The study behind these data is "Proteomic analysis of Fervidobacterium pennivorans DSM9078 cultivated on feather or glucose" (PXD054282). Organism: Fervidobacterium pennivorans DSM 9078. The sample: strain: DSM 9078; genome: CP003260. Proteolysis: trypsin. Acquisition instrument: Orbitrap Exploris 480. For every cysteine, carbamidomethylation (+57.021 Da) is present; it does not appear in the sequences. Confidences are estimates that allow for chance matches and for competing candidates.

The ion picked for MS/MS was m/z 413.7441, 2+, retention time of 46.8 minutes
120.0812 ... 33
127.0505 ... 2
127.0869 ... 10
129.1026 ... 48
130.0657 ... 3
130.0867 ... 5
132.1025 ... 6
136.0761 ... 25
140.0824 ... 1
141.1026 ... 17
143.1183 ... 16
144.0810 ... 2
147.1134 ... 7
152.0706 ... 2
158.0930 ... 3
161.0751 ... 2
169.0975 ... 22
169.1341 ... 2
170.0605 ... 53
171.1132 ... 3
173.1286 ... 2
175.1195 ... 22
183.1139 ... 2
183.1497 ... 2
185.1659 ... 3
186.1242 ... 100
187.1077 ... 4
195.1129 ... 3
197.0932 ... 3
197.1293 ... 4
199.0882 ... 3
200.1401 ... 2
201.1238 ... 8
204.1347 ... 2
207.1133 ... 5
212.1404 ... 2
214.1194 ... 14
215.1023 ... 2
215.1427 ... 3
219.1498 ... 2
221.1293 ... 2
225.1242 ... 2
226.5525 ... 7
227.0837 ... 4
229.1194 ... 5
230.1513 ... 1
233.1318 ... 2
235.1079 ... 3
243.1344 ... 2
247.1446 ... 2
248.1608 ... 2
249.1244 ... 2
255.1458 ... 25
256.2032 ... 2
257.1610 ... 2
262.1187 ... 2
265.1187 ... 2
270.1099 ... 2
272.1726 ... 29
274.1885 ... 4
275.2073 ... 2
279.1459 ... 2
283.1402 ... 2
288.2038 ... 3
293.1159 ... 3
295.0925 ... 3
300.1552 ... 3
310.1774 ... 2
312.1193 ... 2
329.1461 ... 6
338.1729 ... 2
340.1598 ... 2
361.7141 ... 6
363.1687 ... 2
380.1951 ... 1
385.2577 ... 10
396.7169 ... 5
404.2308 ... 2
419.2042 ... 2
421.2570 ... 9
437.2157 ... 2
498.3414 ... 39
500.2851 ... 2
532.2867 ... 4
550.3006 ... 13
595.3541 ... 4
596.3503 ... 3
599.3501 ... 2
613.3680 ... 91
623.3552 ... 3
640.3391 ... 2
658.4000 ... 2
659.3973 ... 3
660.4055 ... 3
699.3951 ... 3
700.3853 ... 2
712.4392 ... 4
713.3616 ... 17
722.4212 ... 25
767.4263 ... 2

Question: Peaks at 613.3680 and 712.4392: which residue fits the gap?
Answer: The distance between the peaks is 99.0712, which fits the residue mass of valine (V), 99.0684.

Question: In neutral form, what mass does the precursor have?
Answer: In daltons, 825.474, from (m/z − 1.00728) × 2.

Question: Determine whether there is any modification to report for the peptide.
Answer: Negative.

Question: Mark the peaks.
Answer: y1 175.1195; y2 272.1726; y3 385.2577; y4 498.3414; y5 613.3680; y6 712.4392; b2 214.1194; b3 329.1461; y1-NH3 158.0930; y2-NH3 255.1458; y5-H2O 595.3541; b2-NH3 197.0932; b3-NH3 312.1193; a2 186.1242; internal-VD-CO 187.1077; internal-DL-CO 201.1238; internal-VD 215.1023; internal-DL 229.1194

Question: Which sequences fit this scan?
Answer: NVDLIPR
Probability correct: 0.99

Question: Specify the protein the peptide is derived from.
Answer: Reverse gyrase (rgy, H9UDK4), residues 193 to 199.